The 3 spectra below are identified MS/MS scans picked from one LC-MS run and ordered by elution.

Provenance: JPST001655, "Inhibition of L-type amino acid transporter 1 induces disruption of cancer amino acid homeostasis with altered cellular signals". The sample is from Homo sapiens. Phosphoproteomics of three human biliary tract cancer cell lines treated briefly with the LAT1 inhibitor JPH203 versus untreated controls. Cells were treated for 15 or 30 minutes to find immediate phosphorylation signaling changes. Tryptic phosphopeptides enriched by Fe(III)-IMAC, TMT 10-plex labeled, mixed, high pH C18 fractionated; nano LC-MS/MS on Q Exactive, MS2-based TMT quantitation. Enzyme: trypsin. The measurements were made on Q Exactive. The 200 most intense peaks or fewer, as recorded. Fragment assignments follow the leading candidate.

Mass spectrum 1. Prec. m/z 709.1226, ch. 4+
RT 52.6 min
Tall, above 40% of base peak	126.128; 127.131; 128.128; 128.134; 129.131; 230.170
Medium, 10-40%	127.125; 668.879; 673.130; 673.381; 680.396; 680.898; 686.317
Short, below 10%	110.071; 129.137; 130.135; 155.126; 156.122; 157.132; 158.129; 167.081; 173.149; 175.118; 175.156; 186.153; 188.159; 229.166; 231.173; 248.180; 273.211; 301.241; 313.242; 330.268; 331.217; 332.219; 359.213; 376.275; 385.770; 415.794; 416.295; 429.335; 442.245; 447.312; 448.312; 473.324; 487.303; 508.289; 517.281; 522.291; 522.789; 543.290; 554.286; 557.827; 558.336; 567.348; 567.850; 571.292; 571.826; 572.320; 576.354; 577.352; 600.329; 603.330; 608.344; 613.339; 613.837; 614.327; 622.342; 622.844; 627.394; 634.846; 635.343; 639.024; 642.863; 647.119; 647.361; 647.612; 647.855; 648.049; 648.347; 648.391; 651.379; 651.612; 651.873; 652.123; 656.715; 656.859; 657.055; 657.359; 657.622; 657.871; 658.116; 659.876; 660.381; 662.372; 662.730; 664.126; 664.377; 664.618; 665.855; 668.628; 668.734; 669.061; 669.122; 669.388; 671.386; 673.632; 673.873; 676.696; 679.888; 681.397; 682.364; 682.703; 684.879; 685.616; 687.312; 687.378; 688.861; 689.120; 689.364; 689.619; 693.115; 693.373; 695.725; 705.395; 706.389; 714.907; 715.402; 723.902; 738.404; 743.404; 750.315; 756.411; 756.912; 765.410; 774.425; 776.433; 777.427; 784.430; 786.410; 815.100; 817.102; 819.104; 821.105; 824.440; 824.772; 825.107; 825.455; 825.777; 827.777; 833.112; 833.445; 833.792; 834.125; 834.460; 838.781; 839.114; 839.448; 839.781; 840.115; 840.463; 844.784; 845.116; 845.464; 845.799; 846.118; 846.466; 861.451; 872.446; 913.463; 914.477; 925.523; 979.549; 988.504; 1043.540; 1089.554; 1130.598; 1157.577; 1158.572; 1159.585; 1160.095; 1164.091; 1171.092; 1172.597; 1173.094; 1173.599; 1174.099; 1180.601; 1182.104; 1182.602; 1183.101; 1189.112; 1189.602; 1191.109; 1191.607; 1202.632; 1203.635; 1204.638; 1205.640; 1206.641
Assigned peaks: 126.128 -> reporter ion; 127.125 -> reporter ion; 127.131 -> reporter ion; 128.128 -> reporter ion; 128.134 -> reporter ion; 129.131 -> reporter ion; 129.137 -> reporter ion; 130.135 -> reporter ion; 230.170 -> whole tag; 231.173 -> whole tag 13C; 331.217 -> a1; 332.219 -> a1 13C; 359.213 -> b1; 376.275 -> y1; 442.245 -> b2-64; 447.312 -> y2; 448.312 -> y2 13C; 554.286 -> b5(2+); 567.348 -> y6(2+); 567.850 -> y6(2+) 13C; 571.292 -> b3-64; 576.354 -> y3; 671.386 -> y8-18(2+); 680.396 -> y8(2+); 680.898 -> y8(2+) 13C; 681.397 -> y8(2+) 13C2; 686.317 -> b4-64; 688.861 -> b8-98(2+); 689.364 -> b8-98(2+) 13C; 705.395 -> y4; 714.907 -> y9-98(2+); 750.315 -> b4; 776.433 -> y5; 1089.554 -> b5-18
Proposed peptide: [+229.1629]-EM[+15.9949]EDK[+229.1629]VTS[+79.9663]PEK[+229.1629]AEEAK[+229.1629]
Probability correct: 95%

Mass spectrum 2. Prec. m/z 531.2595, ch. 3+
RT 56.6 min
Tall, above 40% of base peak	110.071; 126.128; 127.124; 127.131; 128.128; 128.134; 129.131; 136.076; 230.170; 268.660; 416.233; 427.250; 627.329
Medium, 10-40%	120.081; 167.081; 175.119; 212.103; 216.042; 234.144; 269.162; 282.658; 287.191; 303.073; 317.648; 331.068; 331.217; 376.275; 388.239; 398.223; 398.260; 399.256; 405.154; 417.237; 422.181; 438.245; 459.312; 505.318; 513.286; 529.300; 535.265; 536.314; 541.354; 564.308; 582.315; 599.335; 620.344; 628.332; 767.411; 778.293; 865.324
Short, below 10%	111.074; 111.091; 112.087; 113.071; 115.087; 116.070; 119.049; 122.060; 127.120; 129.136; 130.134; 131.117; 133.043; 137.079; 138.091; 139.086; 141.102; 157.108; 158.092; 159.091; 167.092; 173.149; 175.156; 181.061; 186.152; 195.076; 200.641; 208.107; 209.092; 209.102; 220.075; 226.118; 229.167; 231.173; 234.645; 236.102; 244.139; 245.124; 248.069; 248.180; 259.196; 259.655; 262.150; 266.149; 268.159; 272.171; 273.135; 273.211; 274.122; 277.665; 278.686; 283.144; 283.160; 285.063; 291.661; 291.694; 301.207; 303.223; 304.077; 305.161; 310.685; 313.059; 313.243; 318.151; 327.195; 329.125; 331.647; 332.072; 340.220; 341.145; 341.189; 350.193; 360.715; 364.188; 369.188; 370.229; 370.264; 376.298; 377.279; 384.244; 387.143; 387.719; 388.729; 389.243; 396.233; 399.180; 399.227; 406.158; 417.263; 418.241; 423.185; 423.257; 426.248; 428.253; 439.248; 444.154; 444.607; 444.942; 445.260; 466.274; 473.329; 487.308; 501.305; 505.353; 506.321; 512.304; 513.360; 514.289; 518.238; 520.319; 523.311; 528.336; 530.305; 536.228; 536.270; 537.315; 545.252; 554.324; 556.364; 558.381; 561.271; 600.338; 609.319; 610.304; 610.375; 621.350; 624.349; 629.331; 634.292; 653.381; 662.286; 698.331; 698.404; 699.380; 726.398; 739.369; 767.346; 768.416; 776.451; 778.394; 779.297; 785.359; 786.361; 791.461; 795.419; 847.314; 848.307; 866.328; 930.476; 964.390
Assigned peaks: 110.071 -> H immonium; 111.074 -> H immonium 13C; 120.081 -> F immonium; 126.128 -> reporter ion; 127.120 -> reporter ion; 127.124 -> reporter ion; 127.131 -> reporter ion; 128.128 -> reporter ion; 128.134 -> reporter ion; 129.131 -> reporter ion; 129.136 -> reporter ion; 130.134 -> reporter ion; 136.076 -> Y immonium; 137.079 -> Y immonium 13C; 230.170 -> whole tag; 231.173 -> whole tag 13C; 273.211 -> a1; 282.658 -> b4-98(2+); 283.160 -> b4-98(2+) 13C; 301.207 -> b1; 331.647 -> b4(2+); 364.188 -> b5-98(2+); 370.229 -> b2-98; 376.275 -> y1; 377.279 -> y1 13C; 427.250 -> b3-98; 428.253 -> b3-98 13C; 487.308 -> y2-18; 505.318 -> y2; 506.321 -> y2 13C; 564.308 -> b4-98; 620.344 -> y3; 621.350 -> y3 13C; 634.292 -> a4; 662.286 -> b4; 767.411 -> y4; 768.416 -> y4 13C; 930.476 -> y5
Proposed peptide: [+229.1629]-AS[+79.9663]GHYFDEK[+229.1629]
Probability correct: 98%

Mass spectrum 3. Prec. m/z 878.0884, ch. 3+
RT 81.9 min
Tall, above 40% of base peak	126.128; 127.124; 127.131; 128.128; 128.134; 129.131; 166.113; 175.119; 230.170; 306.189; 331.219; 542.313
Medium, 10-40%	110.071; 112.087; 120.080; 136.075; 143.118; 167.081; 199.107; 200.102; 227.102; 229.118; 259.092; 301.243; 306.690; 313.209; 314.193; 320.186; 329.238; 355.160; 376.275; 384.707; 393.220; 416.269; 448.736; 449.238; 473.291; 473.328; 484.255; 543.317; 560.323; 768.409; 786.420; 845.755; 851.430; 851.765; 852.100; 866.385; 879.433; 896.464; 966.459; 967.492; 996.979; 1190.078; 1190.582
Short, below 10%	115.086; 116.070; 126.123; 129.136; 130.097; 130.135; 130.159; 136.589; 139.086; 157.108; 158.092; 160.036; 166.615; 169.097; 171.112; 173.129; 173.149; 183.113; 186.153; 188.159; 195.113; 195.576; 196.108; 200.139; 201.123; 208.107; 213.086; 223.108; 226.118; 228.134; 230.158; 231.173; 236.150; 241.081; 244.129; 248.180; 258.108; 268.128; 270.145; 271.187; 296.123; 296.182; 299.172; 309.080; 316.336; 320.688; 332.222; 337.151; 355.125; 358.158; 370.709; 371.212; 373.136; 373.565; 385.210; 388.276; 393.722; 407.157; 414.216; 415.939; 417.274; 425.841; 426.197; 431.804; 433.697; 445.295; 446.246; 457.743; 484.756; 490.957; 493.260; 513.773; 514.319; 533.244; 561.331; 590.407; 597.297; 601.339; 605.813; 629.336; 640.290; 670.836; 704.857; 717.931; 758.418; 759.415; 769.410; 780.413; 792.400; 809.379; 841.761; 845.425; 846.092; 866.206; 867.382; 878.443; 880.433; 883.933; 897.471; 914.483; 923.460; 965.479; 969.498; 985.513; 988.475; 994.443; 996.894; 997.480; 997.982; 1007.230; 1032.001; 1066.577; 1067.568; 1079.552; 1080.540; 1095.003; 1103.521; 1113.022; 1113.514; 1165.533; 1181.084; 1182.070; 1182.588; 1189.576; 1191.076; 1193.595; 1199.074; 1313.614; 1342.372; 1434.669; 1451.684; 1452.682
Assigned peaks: 112.087 -> R-17 immonium; 126.123 -> reporter ion; 126.128 -> reporter ion; 127.124 -> reporter ion; 127.131 -> reporter ion; 128.128 -> reporter ion; 128.134 -> reporter ion; 129.131 -> reporter ion; 129.136 -> reporter ion; 130.135 -> reporter ion; 136.075 -> Y immonium; 143.118 -> int(AV-28); 157.108 -> y1-18; 158.092 -> y1-17; 166.113 -> y2(2+); 166.615 -> y2(2+) 13C; 171.112 -> int(AV); 173.129 -> int(LS-28); 175.119 -> y1; 183.113 -> int(LS-18); 199.107 -> int(PE-28); 200.102 -> int(QA); 200.139 -> int(NL-28); 201.123 -> int(LS); 227.102 -> int(PE); 228.134 -> int(NL); 229.118 -> int(VE); 230.170 -> whole tag; 231.173 -> whole tag 13C; 241.081 -> int(EE-18); 258.108 -> int(EQ); 259.092 -> int(EE); 299.172 -> int(QAV); 301.243 -> a1; 313.209 -> y2-18; 314.193 -> y2-17; 329.238 -> b1; 331.219 -> y2; 332.222 -> y2 13C; 337.151 -> int(PEQ-18); 355.125 -> int(EEN-18); 355.160 -> int(PEQ); 358.158 -> int(VEE); 373.136 -> int(EEN); 388.276 -> a2; 416.269 -> b2; 417.274 -> b2 13C; 426.197 -> int(PEQA); 445.295 -> a3; 446.246 -> y3; 448.736 -> y7(2+); 449.238 -> y7(2+) 13C; 473.291 -> b3; 542.313 -> b4-98; 543.317 -> b4-98 13C; 597.297 -> y10-17(2+); 605.813 -> y10(2+); 629.336 -> y5-17; 640.290 -> b4; 768.409 -> b6-98; 769.410 -> b6-98 13C; 792.400 -> y6-17; 845.425 -> prec-98(3+); 845.755 -> prec-98(3+) 13C; 846.092 -> prec-98(3+) 13C2; 866.385 -> b6; 867.382 -> b6 13C; 883.933 -> y15(2+); 896.464 -> y7; 897.471 -> y7 13C; 965.479 -> y8-18; 966.459 -> y8-17; 988.475 -> y17-17(2+); 994.443 -> b7; 996.979 -> y17(2+); 997.480 -> y17(2+) 13C; 997.982 -> y17(2+) 13C2; 1066.577 -> b9-98; 1079.552 -> y9-17; 1103.521 -> y20-98(2+); 1193.595 -> y10-17; 1451.684 -> y12-17; 1452.682 -> y12-17 13C
Proposed peptide: [+229.1629]-VSGS[+79.9663]PEQAVEENLSSYSLDRR
Probability correct: 99%